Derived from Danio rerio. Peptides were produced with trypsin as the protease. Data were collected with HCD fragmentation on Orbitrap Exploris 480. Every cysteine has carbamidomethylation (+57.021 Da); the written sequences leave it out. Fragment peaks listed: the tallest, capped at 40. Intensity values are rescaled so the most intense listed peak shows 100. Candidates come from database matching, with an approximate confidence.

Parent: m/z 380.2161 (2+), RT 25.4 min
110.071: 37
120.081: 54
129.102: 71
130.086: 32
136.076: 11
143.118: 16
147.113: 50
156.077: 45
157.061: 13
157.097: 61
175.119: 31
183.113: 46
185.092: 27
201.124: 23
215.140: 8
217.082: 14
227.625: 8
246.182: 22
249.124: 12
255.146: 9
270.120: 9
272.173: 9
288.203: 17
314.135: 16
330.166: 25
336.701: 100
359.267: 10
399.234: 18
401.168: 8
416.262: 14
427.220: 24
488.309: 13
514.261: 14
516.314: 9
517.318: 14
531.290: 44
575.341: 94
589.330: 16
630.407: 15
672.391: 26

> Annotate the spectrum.
y1 +K (147.113) | y2 +V (246.182) | y3 +I (359.267) | y4 +E (488.309) | y5 +S (575.341) | y6 +P (672.391) | y6^2 (336.701) | b2 +SP (185.092) | b4 +SE (401.168) | y1-18 (129.102) | y1-17 (130.086) | a2 (157.097) | int SE (217.082) | int PSE (314.135) | int SEI (330.166) | int PSEI (427.220)

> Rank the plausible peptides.
SPSEIVK, probability 0.99